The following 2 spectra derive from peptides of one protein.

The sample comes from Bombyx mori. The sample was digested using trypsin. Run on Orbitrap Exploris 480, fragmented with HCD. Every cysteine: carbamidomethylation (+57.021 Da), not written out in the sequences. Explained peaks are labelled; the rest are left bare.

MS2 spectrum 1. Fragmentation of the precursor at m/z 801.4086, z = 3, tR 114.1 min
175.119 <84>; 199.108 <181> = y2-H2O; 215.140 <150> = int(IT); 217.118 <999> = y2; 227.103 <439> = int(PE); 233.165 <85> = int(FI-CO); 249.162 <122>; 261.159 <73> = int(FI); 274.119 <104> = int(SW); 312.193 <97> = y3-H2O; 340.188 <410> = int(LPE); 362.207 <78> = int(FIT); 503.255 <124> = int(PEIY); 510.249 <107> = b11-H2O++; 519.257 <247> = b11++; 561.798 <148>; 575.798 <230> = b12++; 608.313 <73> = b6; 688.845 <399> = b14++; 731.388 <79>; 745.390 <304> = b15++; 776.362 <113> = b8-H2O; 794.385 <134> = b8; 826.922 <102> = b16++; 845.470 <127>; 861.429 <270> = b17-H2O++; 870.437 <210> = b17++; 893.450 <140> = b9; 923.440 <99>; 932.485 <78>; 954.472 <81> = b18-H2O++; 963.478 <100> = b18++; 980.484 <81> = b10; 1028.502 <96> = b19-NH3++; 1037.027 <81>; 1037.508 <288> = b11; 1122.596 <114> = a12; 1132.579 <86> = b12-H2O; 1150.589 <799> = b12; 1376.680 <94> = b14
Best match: KAVGHDGEVSGLPEIYSWFITP
Posterior probability: 99%

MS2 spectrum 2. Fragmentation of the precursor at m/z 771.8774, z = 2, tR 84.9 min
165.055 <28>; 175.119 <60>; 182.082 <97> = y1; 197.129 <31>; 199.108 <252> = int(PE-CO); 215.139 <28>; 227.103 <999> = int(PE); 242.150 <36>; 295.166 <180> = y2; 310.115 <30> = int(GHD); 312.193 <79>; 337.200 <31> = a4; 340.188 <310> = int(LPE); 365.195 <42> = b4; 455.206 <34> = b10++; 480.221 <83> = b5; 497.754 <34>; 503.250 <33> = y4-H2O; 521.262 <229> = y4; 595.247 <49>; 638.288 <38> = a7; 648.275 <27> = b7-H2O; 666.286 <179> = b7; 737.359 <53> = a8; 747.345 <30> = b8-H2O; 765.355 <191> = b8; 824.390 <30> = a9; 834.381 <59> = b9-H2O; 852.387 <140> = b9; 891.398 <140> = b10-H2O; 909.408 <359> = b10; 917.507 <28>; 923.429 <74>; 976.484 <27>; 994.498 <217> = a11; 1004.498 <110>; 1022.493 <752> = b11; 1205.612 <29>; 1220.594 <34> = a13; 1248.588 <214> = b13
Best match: AVGHDGEVSGLPEIY
Posterior probability: 99%

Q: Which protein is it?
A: 30K protein 7 (693043, H9B440).

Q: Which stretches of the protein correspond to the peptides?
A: KAVGHDGEVSGLPEIYSWFITP (242-263), AVGHDGEVSGLPEIY (243-257).

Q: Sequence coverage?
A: Coverage by residue: 22 of 264 (8%).